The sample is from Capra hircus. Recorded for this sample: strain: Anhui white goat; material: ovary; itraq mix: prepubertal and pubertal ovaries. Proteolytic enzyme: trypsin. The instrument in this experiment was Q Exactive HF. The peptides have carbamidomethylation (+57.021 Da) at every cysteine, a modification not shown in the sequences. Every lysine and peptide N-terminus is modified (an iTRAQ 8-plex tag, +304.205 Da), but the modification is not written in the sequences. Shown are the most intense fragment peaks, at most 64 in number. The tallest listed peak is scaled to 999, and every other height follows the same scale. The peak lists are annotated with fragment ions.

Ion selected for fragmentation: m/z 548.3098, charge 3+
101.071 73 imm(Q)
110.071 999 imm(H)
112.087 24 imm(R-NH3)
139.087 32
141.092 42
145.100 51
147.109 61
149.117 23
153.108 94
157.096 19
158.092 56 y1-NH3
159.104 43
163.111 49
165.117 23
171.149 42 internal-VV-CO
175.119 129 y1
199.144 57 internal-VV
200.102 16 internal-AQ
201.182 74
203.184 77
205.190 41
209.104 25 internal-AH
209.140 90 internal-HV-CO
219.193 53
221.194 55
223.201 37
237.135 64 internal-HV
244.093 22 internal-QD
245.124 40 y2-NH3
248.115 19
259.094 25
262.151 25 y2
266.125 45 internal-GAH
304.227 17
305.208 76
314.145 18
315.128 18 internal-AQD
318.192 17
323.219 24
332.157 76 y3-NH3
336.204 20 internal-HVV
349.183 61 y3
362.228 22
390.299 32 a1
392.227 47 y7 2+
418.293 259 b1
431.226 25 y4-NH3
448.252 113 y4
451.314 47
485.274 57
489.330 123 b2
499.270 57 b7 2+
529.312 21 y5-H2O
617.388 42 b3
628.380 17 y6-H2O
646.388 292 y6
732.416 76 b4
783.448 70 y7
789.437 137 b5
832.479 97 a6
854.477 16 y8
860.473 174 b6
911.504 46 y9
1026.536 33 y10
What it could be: {"LAQDGAHVVVSSR": "99%"}
Monoisotopic mass: 1641.9105 Da; Matched intensity: 76%; Bonds covered: 11 of 12; Order not shown by the fragments: none